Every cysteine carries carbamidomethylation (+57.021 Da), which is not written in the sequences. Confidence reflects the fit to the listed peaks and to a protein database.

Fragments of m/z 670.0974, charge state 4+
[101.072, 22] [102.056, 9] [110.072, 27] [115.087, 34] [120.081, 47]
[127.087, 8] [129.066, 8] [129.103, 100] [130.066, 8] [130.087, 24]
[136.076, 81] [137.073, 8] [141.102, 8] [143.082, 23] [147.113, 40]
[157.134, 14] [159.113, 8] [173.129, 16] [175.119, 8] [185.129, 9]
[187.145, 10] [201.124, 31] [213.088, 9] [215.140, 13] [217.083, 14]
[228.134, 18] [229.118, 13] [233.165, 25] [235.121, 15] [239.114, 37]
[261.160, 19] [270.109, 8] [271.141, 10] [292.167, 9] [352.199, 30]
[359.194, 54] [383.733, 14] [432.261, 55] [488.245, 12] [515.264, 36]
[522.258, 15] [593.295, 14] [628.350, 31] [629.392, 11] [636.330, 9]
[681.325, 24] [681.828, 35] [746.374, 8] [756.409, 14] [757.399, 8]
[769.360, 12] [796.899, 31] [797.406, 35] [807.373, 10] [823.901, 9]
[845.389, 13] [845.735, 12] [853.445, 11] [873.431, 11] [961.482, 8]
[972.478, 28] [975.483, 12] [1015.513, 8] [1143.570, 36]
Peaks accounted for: 147.113: y1+, 359.194: y3+, 522.258: y4+, 593.295: y5+, 975.483: y9+, 488.245: y9++, 1143.570: y11+, 636.330: y12++, 746.374: y14++, 796.899: y15++, 853.445: y16++, 961.482: y18++, 239.114: b2+, 352.199: b3+, 515.264: b4+, 628.350: b5+, 756.409: b6+, 972.478: b8+, 129.103: y1-H2O+, 130.087: y1-NH3+, 157.134: internal LA-CO, 185.129: internal LA, 187.145: internal IT-CO, 201.124: internal DI-CO, 213.088: internal PD, 215.140: internal IT, 217.083: internal TD, 229.118: internal DI, 270.109: internal PGD, 292.167: internal YK, 101.072: immonium Q, 110.072: immonium H, 136.076: immonium Y, 797.406: y15++ isotope
Sequences that fit:
1. THIYIQTDITGYKPAPGDLAYPDK, confident
Modifications: none
Calculated mass: 2676.3435 Da
Precursor error: +6.3 ppm
Bond coverage: 15 of 23
From protein: Conserved oligomeric Golgi complex subunit 3 (COG3, Q96JB2)
Protein's organism: Homo sapiens
Neutral mass: 2676.360 Da
Order not fixed by the main ion series: T1-H2, T7-D8, G11-Y12, P14-A15, P16-L19, P22-D23

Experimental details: Source species: Homo sapiens. The sample: material: cell line; strain: IGROV1. Peptides were produced with trypsin as the protease. Method used for fragmentation: HCD.